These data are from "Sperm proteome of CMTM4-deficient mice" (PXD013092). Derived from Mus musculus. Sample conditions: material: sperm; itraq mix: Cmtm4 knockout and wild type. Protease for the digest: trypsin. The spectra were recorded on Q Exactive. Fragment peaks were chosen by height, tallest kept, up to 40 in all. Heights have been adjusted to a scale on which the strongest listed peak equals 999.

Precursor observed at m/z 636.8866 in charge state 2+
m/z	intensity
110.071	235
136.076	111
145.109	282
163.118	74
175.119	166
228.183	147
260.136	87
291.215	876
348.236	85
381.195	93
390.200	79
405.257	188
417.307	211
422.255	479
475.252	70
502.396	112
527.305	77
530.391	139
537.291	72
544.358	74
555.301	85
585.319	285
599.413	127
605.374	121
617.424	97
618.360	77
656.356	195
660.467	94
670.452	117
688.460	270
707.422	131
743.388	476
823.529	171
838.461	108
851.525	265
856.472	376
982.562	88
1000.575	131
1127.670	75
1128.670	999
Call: [iTRAQ4plex]-K[iTRAQ4plex]ISAYMK[iTRAQ4plex]
Certainty: confident
Modified residues: an iTRAQ 4-plex tag on the N-terminus, an iTRAQ 4-plex tag on K1 and an iTRAQ 4-plex tag on K7
Formula: C50[13C]9H101N12[15N]3O13S
Cleavages seen: 6 of 6
Fragment assignments: 136.076 immonium Y, 145.109 intact tag, 291.215 y1, 417.307 b1, 422.255 y2, 502.396 a2, 530.391 b2, 585.319 y3, 599.413 b3-H2O, 617.424 b3, 656.356 y4, 660.467 a4, 670.452 b4-H2O, 688.460 b4, 743.388 y5, 823.529 a5, 838.461 y6-H2O, 851.525 b5, 856.472 y6, 982.562 b6